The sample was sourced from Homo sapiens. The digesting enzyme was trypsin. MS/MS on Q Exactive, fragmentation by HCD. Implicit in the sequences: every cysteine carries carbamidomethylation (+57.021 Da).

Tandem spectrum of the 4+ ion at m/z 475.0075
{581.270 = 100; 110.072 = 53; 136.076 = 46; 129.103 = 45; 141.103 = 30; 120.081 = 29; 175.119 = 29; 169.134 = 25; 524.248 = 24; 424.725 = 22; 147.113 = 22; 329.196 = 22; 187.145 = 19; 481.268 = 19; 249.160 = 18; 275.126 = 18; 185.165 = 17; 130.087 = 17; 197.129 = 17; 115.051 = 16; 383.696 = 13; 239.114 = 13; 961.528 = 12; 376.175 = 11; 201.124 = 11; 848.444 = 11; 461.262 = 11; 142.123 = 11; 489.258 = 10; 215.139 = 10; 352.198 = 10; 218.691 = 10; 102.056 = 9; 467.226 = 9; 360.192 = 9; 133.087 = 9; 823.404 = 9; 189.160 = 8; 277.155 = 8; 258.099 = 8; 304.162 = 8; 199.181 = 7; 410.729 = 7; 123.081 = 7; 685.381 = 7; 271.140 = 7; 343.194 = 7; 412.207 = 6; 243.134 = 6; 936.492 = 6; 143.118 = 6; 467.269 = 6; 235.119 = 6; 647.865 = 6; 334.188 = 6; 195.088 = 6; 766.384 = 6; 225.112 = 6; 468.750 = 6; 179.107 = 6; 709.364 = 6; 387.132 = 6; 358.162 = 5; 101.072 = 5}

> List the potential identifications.
LTHHPVYILK[GG]GGYER
Certainty: 99%

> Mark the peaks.
y1 at 175.119, y2 at 304.162, y3 at 467.226, y4 at 524.248, y5 at 581.270, y6 at 823.404, y6²⁺ at 412.207, y7 at 936.492, y7²⁺ at 468.750, b2 at 215.139, b3 at 352.198, b4 at 489.258, b6 at 685.381, b6²⁺ at 343.194, b7 at 848.444, b7²⁺ at 424.725, b8 at 961.528, b8²⁺ at 481.268, y3-H2O²⁺ at 225.112, b2-H2O at 197.129, b3-H2O at 334.188, a2 at 187.145, a4 at 461.262, GG internal at 115.051, HP internal at 235.119, TH internal at 239.114, YI-CO internal at 249.160, HH internal at 275.126, YI internal at 277.155, THH-H2O internal at 358.162, PVY internal at 360.192, THH internal at 376.175, immonium E at 102.056, immonium H at 110.072, immonium Y at 136.076

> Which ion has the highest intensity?
Identity of m/z 581.270: y5 - the last 5 residues (GGYER), charge 1+.